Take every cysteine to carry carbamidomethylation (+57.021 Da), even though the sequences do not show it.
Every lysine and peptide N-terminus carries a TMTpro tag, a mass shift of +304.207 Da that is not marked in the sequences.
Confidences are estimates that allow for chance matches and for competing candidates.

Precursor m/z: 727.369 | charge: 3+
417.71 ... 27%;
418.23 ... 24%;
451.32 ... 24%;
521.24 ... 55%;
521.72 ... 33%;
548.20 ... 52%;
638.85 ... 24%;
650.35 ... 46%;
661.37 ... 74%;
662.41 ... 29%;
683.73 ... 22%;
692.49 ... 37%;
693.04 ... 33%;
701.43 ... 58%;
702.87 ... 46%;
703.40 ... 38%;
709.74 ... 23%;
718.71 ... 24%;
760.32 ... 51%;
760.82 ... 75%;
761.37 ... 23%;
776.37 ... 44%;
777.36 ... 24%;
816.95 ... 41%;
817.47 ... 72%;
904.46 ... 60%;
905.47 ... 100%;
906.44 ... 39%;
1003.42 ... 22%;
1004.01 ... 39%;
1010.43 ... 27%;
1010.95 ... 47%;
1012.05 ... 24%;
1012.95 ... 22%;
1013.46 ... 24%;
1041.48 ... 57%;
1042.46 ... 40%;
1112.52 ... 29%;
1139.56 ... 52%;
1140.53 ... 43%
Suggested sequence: ETDLAAYAHQDLPFER (99%)
Mods: only the fixed ones
Calculated monoisotopic mass: 2179.0870 Da
Cleavages seen: 12 of 15
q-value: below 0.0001
Precursor neutral mass: 2179.085 Da
Order not shown by the fragments: E1-D3, F14-E15
Peak assignments: b5²⁺ at 417.71, y3 at 451.32, y8²⁺ at 521.24, y4 at 548.20, b3 at 650.35, y5 at 661.37, y5 isotope at 662.41, b10²⁺ at 702.87, y12²⁺ at 709.74, b11²⁺ at 760.82, y6 at 776.37, y6 isotope at 777.36, b12²⁺ at 816.95, y7 at 904.46, b6 at 905.47, b6 isotope at 906.44, b15²⁺ at 1003.42, y8 at 1041.48, y8 isotope at 1042.46, y9 at 1112.52, b8 at 1139.56, b8 isotope at 1140.53

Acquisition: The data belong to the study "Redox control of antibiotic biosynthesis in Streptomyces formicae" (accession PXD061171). The origin of the sample is Streptomyces formicae. Sample conditions: material: whole-cell biomass; medium: SFM agar; time: 5 days growth. Proteolysis: trypsin. Fragment spectra were generated by CID and measured on Orbitrap Eclipse. Fragments were measured at unit resolution, so match them within 0.5 m/z.